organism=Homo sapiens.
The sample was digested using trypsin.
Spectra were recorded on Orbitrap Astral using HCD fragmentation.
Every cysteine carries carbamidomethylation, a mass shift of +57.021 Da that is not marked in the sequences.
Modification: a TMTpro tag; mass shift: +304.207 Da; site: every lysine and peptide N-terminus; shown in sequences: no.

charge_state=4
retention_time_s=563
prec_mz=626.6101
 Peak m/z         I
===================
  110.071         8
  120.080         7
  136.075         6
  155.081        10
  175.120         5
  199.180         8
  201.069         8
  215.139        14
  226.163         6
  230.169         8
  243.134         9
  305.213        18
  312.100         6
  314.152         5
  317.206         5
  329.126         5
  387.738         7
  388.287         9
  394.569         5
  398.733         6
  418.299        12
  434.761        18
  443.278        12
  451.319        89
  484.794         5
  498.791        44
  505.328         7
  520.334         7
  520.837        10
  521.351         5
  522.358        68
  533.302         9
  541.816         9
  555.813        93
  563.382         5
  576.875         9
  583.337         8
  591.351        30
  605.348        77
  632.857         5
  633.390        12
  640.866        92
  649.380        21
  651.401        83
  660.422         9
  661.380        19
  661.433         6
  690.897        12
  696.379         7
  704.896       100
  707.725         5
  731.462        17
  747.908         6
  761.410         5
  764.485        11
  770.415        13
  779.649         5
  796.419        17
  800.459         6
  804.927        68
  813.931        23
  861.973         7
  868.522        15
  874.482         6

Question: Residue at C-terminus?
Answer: It is lysine (K).

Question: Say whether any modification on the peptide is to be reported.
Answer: Negative.

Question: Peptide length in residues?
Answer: A total of 17 residues.

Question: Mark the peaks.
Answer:
y1 451.319
y1²⁺ 226.163
y2 522.358
y3 651.401
y4 764.485
b1 418.299
b3 660.422
b4 731.462
b5 868.522
b5²⁺ 434.761
b6²⁺ 498.791
b7²⁺ 555.813
b8²⁺ 605.348
b9²⁺ 640.866
b10²⁺ 704.896
b11²⁺ 770.415
b12²⁺ 813.931
y2-NH3 505.328
y3-H2O 633.390
b10-NH3²⁺ 696.379
b11-H2O²⁺ 761.410
b12-H2O²⁺ 804.927
LE-CO internal 215.139
LE internal 243.134
imm(H) 110.071
whole tag 305.213

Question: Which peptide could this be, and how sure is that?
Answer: ILEAHQNVAQMSLIEAK (confidence 99%)